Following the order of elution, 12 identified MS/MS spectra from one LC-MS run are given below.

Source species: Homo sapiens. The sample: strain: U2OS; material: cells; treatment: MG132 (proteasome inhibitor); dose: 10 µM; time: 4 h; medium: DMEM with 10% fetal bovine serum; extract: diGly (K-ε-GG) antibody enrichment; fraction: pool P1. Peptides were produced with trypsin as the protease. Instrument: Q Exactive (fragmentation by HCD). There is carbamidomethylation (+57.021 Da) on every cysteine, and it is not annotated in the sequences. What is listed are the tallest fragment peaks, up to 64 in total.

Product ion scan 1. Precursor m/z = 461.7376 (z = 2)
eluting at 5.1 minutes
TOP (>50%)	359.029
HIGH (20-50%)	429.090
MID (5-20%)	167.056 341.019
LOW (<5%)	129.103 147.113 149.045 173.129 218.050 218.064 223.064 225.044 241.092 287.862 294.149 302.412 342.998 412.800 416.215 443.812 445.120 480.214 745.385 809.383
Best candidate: LSK(gg)GEM(ox)K [90%]
Modified residues: a diglycine remnant of ubiquitin on K3 and oxidation on M6
Share of listed intensity explained: 9%
Fragment matches: y1 (147.113) | y2 (294.149) | y4 (480.214) | y6 (809.383) | y1-H2O (129.103) | y4-CH4SO (416.215) | y6-CH4SO (745.385) | a2 (173.129)

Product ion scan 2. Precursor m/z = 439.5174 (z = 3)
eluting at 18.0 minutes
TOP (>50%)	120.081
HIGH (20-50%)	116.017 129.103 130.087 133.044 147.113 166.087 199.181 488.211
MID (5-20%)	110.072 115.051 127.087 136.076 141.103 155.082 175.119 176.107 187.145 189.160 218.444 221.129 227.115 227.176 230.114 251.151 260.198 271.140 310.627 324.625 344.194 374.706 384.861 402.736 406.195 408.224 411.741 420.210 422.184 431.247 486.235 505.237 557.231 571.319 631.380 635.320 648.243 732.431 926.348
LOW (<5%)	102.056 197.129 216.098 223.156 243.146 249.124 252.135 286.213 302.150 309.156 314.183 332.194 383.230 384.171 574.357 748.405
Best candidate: SREDCCTK(gg)F [98%]
Modified residues: a diglycine remnant of ubiquitin on K8
Share of listed intensity explained: 29%
Fragment matches: y1 (166.087) | y2 (408.224) | b4 (488.211) | b5 (648.243) | b5++ (324.625) | y6-H2O (926.348) | b2-NH3 (227.115) | E immonium (102.056) | F immonium (120.081) | C(cam) immonium (133.044)

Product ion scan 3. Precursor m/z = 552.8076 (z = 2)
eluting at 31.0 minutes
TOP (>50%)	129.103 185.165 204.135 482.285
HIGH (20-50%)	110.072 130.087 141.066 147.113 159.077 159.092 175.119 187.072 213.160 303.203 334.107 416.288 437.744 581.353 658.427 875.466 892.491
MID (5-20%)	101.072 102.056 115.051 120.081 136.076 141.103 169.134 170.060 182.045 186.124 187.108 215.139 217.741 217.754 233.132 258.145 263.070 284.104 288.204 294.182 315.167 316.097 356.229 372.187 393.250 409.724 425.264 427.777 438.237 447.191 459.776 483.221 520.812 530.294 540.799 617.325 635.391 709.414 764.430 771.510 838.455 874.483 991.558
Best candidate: GEM(ox)LK(gg)IVGK [99%]
Modified residues: oxidation on M3 and a diglycine remnant of ubiquitin on K5
Share of listed intensity explained: 39%
Fragment matches: y1 (147.113) | y2 (204.135) | y3 (303.203) | y4 (416.288) | y5 (658.427) | y6 (771.510) | y7++ (459.776) | b2 (187.072) | b3 (334.107) | b4 (447.191) | y1-H2O (129.103) | y1-NH3 (130.087) | y2-H2O (186.124) | y2-NH3 (187.108) | y7-CH4SO++ (427.777) | b3-H2O (316.097) | a2 (159.077) | prec-CH4SO++ (520.812) | E immonium (102.056)

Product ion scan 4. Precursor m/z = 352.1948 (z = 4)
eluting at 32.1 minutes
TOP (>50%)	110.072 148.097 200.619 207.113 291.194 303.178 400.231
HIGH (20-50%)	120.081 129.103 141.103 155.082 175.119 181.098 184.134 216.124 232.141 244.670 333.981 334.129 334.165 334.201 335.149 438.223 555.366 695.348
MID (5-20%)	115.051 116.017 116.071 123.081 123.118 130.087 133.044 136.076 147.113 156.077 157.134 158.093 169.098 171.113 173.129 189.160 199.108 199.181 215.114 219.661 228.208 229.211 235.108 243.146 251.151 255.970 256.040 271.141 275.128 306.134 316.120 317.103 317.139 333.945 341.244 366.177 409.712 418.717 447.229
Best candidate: K(gg)SDLHPTLPAGR [99%]
Modified residues: a diglycine remnant of ubiquitin on K1
Share of listed intensity explained: 32%
Fragment matches: y1 (175.119) | y2 (232.141) | y3 (303.178) | y4 (400.231) | y4++ (200.619) | b5 (695.348) | b7++ (447.229) | y1-NH3 (158.093) | y2-NH3 (215.114) | b7-H2O++ (438.223) | int DLH (366.177) | H immonium (110.072)

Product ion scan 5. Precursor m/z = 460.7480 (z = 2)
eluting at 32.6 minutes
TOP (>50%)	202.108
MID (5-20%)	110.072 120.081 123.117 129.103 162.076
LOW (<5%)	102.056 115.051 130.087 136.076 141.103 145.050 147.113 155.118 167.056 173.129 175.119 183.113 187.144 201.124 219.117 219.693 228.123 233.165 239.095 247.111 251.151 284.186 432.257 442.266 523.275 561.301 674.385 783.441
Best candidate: M(ox)VLESVAR [90%]
Modified residues: oxidation on M1
Share of listed intensity explained: 10%
Fragment matches: y1 (175.119) | y4 (432.257) | y5 (561.301) | y6 (674.385) | b2 (247.111) | b2-CH4SO (183.113) | a2 (219.117) | E immonium (102.056)

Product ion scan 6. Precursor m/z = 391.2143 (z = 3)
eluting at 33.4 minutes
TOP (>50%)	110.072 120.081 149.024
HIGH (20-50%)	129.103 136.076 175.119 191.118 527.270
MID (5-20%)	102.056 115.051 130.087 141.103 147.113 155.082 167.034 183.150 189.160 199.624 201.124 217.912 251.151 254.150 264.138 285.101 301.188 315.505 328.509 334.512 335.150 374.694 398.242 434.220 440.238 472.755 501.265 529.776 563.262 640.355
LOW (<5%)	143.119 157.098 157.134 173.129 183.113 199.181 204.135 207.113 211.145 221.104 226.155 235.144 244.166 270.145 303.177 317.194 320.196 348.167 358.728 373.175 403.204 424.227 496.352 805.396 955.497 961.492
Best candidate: LPGVK(gg)EVCR [90%]
Modified residues: a diglycine remnant of ubiquitin on K5
Share of listed intensity explained: 13%
Fragment matches: y1 (175.119) | y2 (335.150) | y3 (434.220) | y4 (563.262) | y5 (805.396) | y5++ (403.204) | y7 (961.492) | y8++ (529.776) | b2 (211.145) | a2 (183.150) | E immonium (102.056)

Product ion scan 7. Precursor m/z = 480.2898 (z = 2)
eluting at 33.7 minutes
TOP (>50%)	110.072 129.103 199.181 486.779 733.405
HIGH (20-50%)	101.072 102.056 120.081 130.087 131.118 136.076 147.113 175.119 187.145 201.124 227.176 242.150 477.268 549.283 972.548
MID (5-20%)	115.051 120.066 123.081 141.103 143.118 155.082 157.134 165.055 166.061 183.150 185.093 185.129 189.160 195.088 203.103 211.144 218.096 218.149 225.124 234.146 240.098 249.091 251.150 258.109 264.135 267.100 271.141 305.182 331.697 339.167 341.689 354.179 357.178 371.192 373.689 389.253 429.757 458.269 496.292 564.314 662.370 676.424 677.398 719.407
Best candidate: LLALCK(gg)K [99%]
Modified residues: a diglycine remnant of ubiquitin on K6
Share of listed intensity explained: 29%
Fragment matches: y1 (147.113) | y2 (389.253) | y3 (549.283) | y4 (662.370) | y5 (733.405) | b2 (227.176) | y1-H2O (129.103) | y1-NH3 (130.087) | a2 (199.181)

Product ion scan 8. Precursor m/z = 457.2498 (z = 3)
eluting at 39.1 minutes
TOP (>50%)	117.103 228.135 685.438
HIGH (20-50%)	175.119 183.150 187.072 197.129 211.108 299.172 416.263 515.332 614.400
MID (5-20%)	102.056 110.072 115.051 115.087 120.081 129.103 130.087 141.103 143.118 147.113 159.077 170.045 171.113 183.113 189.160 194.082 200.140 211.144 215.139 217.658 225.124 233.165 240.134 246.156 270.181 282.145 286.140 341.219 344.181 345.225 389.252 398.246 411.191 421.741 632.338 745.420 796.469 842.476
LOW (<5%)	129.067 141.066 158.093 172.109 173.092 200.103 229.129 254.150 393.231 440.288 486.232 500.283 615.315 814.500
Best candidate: ELGEVPINEK(gg)K [99%]
Modified residues: a diglycine remnant of ubiquitin on K10
Share of listed intensity explained: 17%
Fragment matches: y1 (147.113) | y2 (389.252) | y4 (632.338) | y5 (745.420) | y6 (842.476) | y6++ (421.741) | y1-H2O (129.103) | y1-NH3 (130.087) | y3-H2O (500.283) | y4-NH3 (615.315) | b2-H2O (225.124) | b3-H2O (282.145) | b4-H2O (411.191) | a1 (102.056) | a2 (215.139)

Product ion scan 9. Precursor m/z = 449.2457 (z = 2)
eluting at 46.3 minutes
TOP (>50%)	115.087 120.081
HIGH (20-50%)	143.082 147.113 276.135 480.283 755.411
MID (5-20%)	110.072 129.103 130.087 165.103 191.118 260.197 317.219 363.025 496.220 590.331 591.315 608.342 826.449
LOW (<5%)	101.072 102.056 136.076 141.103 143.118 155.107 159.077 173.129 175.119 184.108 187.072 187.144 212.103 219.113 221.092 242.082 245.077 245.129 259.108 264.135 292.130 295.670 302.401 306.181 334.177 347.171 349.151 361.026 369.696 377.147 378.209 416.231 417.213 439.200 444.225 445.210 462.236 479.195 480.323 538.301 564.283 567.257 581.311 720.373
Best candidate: AAFQYGIK [99%]
Modified residues: none
Share of listed intensity explained: 83%
Fragment matches: y1 (147.113) | y2 (260.197) | y3 (317.219) | y4 (480.283) | y5 (608.342) | y6 (755.411) | y6++ (378.209) | y7 (826.449) | b2 (143.082) | y1-H2O (129.103) | y1-NH3 (130.087) | y5-NH3 (591.315) | y6-NH3++ (369.696) | a2 (115.087) | int AF-CO (191.118) | int AF (219.113) | int YG (221.092) | int QY-CO (264.135) | int FQ (276.135) | int QY (292.130) | int YGI (334.177) | int AFQ (347.171) | int QYG (349.151) | int FQY (439.200) | int QYGI (462.236) | int FQYG (496.220) | Q immonium (101.072) | F immonium (120.081) | Y immonium (136.076)

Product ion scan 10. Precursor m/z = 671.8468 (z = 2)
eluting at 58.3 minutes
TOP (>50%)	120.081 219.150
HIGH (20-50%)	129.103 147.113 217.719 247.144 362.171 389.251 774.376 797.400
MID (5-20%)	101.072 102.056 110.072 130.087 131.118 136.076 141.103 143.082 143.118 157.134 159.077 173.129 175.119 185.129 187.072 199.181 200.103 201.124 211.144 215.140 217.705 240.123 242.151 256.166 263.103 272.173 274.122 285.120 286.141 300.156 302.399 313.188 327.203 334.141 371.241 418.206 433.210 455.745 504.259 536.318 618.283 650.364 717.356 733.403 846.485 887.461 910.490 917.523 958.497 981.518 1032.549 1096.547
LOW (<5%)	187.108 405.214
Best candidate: VFDAIM(ox)NFK(gg)K [99%]
Modified residues: oxidation on M6 and a diglycine remnant of ubiquitin on K9
Share of listed intensity explained: 63%
Fragment matches: y1 (147.113) | y2 (389.251) | y3 (536.318) | y4 (650.364) | y5 (797.400) | y6 (910.490) | y6++ (455.745) | y7 (981.518) | y8 (1096.547) | b2 (247.144) | b3 (362.171) | b4 (433.210) | y1-H2O (129.103) | y1-NH3 (130.087) | y2-H2O (371.241) | y5-CH4SO (733.403) | y6-CH4SO (846.485) | y7-CH4SO (917.523) | y8-CH4SO (1032.549) | a2 (219.150) | a4 (405.214) | int AI-CO (157.134) | int DA-CO (159.077) | int AI (185.129) | int DA (187.072) | int FD (263.103) | int DAI (300.156) | int FDA (334.141) | int NFK(gg) (504.259) | F immonium (120.081)

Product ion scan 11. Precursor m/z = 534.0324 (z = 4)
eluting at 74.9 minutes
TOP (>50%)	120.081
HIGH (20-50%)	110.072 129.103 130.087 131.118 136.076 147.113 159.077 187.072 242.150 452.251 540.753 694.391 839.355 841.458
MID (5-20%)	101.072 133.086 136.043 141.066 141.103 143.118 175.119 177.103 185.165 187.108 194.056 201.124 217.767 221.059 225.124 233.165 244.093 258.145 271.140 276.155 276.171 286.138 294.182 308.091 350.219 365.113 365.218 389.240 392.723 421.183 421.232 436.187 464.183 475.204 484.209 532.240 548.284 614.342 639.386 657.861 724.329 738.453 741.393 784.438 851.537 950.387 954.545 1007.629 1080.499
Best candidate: LQEEHSLQDVIFK(gg)SAFK [99%]
Modified residues: a diglycine remnant of ubiquitin on K13
Share of listed intensity explained: 59%
Fragment matches: y1 (147.113) | y2 (294.182) | y3 (365.218) | y4 (452.251) | y5 (694.391) | y6 (841.458) | y6++ (421.232) | y7 (954.545) | b2 (242.150) | b6 (724.329) | b9 (1080.499) | b9++ (540.753) | y1-H2O (129.103) | y1-NH3 (130.087) | y2-H2O (276.171) | b2-NH3 (225.124) | b9-NH3++ (532.240) | int SA-H2O (141.066) | int SA (159.077) | int SL (201.124) | int QD (244.093) | int FK(gg)SA (548.284) | Q immonium (101.072) | H immonium (110.072) | F immonium (120.081)

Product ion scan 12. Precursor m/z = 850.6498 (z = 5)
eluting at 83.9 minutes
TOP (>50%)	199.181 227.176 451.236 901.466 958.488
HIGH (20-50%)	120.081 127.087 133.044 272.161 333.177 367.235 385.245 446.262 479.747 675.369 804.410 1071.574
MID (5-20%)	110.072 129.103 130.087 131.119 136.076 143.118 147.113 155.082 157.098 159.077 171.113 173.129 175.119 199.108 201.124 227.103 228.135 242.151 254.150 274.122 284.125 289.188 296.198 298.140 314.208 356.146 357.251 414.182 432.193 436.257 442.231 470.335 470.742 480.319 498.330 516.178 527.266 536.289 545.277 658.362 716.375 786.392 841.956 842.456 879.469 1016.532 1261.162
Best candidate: LLSALCPEEPPVHSSAQIVSK(gg)HLVGVDSLIGPETQIGEK [90%]
Modified residues: a diglycine remnant of ubiquitin on K21
Share of listed intensity explained: 82%
Fragment matches: y1 (147.113) | y3 (333.177) | y4 (446.262) | y6 (675.369) | y7 (804.410) | y8 (901.466) | y8++ (451.236) | y9 (958.488) | y9++ (479.747) | y10 (1071.574) | y10++ (536.289) | b2 (227.176) | b3 (314.208) | b4 (385.245) | b5 (498.330) | b6 (658.362) | y1-H2O (129.103) | y1-NH3 (130.087) | y8-H2O++ (442.231) | y9-H2O++ (470.742) | b3-H2O (296.198) | b4-H2O (367.235) | b5-H2O (480.319) | a2 (199.181) | a4 (357.251) | a5 (470.335) | int GP-CO (127.087) | int IG-CO (143.118) | int GP (155.082) | int VG (157.098) | int SA (159.077) | int IG (171.113) | int LS-CO (173.129) | int PE-CO (199.108) | int LS (201.124) | int PE (227.103) | int QI (242.151) | int LSA-H2O (254.150) | int LSA (272.161) | int LC (274.122) | int GPE (284.125) | int PEE (356.146) | int SALC (432.193) | int CPEE (516.178) | H immonium (110.072) | C(cam) immonium (133.044)